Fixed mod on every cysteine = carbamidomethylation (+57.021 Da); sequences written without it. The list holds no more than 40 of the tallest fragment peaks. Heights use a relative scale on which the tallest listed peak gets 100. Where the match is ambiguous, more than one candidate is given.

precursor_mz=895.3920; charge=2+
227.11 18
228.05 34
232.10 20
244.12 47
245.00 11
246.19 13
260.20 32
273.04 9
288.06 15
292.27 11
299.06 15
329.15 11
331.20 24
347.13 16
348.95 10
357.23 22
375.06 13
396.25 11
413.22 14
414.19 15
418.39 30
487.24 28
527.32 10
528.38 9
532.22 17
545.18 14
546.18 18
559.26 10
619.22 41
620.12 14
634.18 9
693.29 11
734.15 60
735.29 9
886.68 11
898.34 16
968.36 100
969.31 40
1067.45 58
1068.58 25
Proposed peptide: STGEGMCVAYDSNSALK [near certain]
Modified residues: only the fixed ones; Elemental formula: C72H116N20O29S2; Theoretical neutral mass: 1788.7659 Da; Bond coverage: 8 of 16; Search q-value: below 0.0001; Protein's organism: Bacillus subtilis; Neutral mass: 1788.769 Da
Peak identities:
227.11 18 ?
228.05 34 b3-H2O
232.10 20 ?
244.12 47 ?
245.00 11 ?
246.19 13 ?
260.20 32 y2
273.04 9 ?
288.06 15 ?
292.27 11 ?
299.06 15 ?
329.15 11 ?
331.20 24 y3
347.13 16 a4
348.95 10 ?
357.23 22 ?
375.06 13 b4
396.25 11 ?
413.22 14 ?
414.19 15 b5-H2O
418.39 30 ?
487.24 28 ?
527.32 10 ?
528.38 9 ?
532.22 17 y5
545.18 14 b6-H2O
546.18 18 ?
559.26 10 ?
619.22 41 y6
620.12 14 y6 isotope
634.18 9 ?
693.29 11 ?
734.15 60 y7
735.29 9 y7 isotope
886.68 11 ?
898.34 16 ?
968.36 100 y9
969.31 40 y9 isotope
1067.45 58 y10
1068.58 25 y10 isotope

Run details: Sample: Bacillus subtilis subsp. subtilis NCIB 3610 = ATCC 6051 = DSM 10. Conditions of this sample: strain: NCIB 3610; material: pellicle biofilm cells; time: 32 h. Peptides were produced with trypsin as the protease. Note that fragmentation was by HCD. Fragments were measured at unit resolution, so match them within 0.5 m/z.